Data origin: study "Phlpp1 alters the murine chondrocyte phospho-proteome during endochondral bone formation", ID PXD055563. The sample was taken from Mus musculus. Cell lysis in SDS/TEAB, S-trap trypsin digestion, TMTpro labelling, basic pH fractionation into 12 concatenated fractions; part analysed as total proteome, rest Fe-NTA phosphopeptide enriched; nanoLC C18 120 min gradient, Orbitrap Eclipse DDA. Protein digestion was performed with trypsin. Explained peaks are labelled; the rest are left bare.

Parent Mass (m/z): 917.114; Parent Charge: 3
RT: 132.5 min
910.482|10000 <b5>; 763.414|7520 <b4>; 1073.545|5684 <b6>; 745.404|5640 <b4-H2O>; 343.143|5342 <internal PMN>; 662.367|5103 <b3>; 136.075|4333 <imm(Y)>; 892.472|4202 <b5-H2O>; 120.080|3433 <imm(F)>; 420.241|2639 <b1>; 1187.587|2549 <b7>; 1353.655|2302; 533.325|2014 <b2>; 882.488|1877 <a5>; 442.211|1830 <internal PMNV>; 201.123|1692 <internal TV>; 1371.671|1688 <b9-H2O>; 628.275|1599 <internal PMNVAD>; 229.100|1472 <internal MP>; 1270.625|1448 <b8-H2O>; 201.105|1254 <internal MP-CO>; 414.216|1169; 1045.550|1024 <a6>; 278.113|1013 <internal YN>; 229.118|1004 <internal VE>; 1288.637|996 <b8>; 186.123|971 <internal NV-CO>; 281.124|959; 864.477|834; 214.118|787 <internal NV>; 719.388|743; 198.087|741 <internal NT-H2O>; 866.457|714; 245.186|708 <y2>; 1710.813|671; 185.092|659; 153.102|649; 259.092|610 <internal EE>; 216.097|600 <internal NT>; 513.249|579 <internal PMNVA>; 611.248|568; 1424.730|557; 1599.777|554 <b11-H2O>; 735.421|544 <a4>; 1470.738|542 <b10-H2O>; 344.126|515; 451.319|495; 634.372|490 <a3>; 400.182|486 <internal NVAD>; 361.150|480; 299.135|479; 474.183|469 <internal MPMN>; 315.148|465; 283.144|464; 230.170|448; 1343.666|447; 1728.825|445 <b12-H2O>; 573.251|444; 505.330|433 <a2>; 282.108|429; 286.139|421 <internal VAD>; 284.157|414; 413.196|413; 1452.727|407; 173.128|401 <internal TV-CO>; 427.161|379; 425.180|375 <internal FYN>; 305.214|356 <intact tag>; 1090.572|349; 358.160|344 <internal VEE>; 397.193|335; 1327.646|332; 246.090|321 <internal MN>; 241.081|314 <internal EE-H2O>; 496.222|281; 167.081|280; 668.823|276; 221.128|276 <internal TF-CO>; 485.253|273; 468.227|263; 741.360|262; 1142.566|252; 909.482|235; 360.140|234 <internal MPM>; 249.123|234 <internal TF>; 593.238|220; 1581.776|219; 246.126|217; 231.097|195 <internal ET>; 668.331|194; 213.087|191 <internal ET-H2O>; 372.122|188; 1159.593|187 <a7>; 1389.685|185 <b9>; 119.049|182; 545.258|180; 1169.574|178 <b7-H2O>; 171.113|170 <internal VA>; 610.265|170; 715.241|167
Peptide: (tmtpro)-DIETFYNTTVEEMPMNVADLI [99%]
Formula: C115[13C]7H190N24[15N]2O41S2; Monoisotopic mass: 2748.3199 Da; Explained intensity: 81%; Backbone bonds with an ion: 10 of 20; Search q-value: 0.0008; From protein: Eukaryotic initiation factor 4A-II (Eif4a2, P10630); Organism: Mus musculus